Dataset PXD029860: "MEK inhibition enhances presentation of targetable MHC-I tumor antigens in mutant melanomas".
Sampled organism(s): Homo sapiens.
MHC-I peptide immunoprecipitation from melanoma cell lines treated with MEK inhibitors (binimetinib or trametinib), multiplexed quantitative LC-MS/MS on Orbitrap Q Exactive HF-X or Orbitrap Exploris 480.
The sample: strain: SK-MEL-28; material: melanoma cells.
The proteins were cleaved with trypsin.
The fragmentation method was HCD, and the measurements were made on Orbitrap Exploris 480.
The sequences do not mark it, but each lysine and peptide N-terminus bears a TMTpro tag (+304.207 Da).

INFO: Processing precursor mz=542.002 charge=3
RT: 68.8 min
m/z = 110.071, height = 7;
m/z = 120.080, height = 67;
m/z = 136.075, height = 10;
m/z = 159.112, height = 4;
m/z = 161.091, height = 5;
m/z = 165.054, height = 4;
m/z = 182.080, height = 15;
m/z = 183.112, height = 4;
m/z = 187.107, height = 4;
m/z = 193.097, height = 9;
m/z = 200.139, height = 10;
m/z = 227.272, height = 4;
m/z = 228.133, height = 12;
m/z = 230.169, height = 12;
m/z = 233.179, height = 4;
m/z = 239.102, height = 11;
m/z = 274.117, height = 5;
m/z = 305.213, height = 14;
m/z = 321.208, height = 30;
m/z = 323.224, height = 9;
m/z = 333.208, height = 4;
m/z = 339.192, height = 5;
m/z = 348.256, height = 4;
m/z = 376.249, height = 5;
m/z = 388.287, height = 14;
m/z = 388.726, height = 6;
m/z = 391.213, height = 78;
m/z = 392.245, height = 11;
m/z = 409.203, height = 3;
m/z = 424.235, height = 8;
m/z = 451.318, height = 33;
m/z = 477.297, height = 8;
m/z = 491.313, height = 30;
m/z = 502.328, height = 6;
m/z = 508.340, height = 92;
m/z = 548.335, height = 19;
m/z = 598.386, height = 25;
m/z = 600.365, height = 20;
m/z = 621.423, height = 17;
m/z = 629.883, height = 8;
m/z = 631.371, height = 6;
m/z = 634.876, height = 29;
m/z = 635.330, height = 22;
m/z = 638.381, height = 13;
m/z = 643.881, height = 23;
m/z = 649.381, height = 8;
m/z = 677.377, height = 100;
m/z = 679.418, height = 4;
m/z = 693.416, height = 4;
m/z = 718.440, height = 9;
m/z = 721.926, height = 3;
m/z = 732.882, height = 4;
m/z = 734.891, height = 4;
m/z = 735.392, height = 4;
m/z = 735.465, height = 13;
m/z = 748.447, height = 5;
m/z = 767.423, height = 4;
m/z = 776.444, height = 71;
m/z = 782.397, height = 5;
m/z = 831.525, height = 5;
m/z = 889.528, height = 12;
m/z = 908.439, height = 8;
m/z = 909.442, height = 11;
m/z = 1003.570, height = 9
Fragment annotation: {"451.318": "y1 +K", "508.340": "y2 +G", "621.423": "y3 +I", "735.465": "y4 +N", "376.249": "b1 +A", "477.297": "b2 +T", "548.335": "b3 +A", "677.377": "b4 +E", "776.444": "b5 +V", "889.528": "b6 +L", "1003.570": "b7 +N", "491.313": "y2-NH3", "718.440": "y4-NH3", "831.525": "y5-NH3", "348.256": "a1", "649.381": "a4", "748.447": "a5", "200.139": "internal LN-CO", "228.133": "internal LN", "305.213": "tag ion"}
Peptide: ATAEVLNIGK [very strong]
Mods: only the fixed ones
Molecular formula: C60[13C]14H128N14[15N]4O21
Theoretical neutral mass: 1622.9853 Da
Share of listed intensity explained: 47%
Bonds covered: 9 of 9
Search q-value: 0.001
Organism: Homo sapiens
Order not fixed by the main ion series: none